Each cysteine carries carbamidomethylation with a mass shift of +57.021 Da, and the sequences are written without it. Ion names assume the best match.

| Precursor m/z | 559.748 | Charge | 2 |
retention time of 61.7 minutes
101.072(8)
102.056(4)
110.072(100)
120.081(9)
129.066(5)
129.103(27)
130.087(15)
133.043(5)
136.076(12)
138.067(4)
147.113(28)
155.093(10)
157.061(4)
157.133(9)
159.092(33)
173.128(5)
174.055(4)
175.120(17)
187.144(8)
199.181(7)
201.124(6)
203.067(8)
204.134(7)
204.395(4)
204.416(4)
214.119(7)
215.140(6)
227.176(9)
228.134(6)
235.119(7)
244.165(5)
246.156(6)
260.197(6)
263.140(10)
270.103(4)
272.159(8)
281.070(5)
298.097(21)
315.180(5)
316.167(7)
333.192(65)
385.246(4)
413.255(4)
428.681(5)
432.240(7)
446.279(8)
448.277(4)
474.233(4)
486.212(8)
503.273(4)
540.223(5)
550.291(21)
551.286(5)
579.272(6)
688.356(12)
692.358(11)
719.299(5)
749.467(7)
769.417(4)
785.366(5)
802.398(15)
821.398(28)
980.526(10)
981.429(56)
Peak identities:
- 263.140: y2+
- 579.272: y4+
- 692.358: y5+
- 821.398: y6+
- 981.429: y7+
- 298.097: b2+
- 540.223: b4+
- 428.681: b6++
- 270.103: a2+
- 102.056: imm E
- 110.072: imm H
- 120.081: imm F
- 133.043: imm C(cam)
Top candidate: HCELCRPF
ID confidence: firm
Elemental formula: C47H71N15O13S2 | Bonds covered: 5 of 7 | Protein: Laminin subunit beta-2 (LAMB2, P55268) | Residues: 385-392 | Neutral mass: 1117.481 Da

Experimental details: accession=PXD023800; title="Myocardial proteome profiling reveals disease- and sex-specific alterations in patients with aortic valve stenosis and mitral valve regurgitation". The sample derives from Homo sapiens. Left ventricular myocardial biopsies from patients with aortic valve stenosis, mitral valve regurgitation and healthy donor hearts were profiled by label-free proteomics to find disease- and sex-specific protein changes. Individual samples were measured on an Orbitrap Fusion, and a pooled reference peptide mix from all groups was measured on a Q Exactive HF-X. Sample conditions: run type: pooled QC; method: Q Exactive HF-X, label-free data-dependent acquisition, unfractionated. Digestion enzyme: trypsin. Fragment ions were generated by HCD.